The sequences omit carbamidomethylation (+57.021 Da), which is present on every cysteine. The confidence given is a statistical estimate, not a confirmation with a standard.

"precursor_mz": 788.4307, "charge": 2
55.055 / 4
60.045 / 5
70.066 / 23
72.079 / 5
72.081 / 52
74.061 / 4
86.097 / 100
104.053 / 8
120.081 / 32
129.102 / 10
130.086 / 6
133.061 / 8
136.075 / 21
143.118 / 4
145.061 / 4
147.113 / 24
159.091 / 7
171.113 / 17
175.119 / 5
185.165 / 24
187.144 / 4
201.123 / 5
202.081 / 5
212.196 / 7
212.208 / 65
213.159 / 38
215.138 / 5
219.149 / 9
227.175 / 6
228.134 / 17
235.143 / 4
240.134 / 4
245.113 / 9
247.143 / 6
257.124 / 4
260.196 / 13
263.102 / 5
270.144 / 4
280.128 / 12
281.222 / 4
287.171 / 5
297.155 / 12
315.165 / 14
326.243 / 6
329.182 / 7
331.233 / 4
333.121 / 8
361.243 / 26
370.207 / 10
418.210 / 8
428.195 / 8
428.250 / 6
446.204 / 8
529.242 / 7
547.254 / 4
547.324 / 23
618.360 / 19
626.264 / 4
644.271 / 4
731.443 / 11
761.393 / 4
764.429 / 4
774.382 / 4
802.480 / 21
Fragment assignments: 60.045 = immonium S, 74.061 = immonium T, 86.097 = immonium L/I, 104.053 = immonium M, 129.102 = y1-H2O, 130.086 = y1-NH3, 143.118 = a2, 145.061 = GS internal, 147.113 = y1, 159.091 = immonium W, 171.113 = b2, 187.144 = TL-CO internal, 202.081 = GGS internal, 215.138 = TL internal, 228.134 = b3, 260.196 = y2, 287.171 = a4, 297.155 = b4-H2O, 315.165 = b4, 329.182 = TNL internal, 333.121 = GGSM internal, 361.243 = y3, 418.210 = a5, 428.195 = b5-H2O, 446.204 = b5, 529.242 = b6-H2O, 547.254 = b6, 547.324 = y4, 618.360 = y5, 644.271 = b7-NH3, 731.443 = y6, 774.382 = b8, 802.480 = y7
Plausible peptides:
* LGGSMTNLALAWTLK - 0.99
Chemical formula: C71H118N18O20S
Monoisotopic mass: 1574.8490 Da
Explained intensity: 52%
Bonds covered: 12 of 14
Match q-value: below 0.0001
Source protein: Voltage-gated potassium channel protein beta-2 subunit (CNAG_04209, J9VR76)
Protein positions: 279-293
Species: Cryptococcus neoformans

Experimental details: The sample comes from Cryptococcus neoformans VNI. Conditions of this sample: strain: clinical isolate 2807 (VNI); material: cytoplasmic protein extract of yeast cells; medium: minimal medium. Digestion was done with trypsin. Instrument used: Q Exactive HF.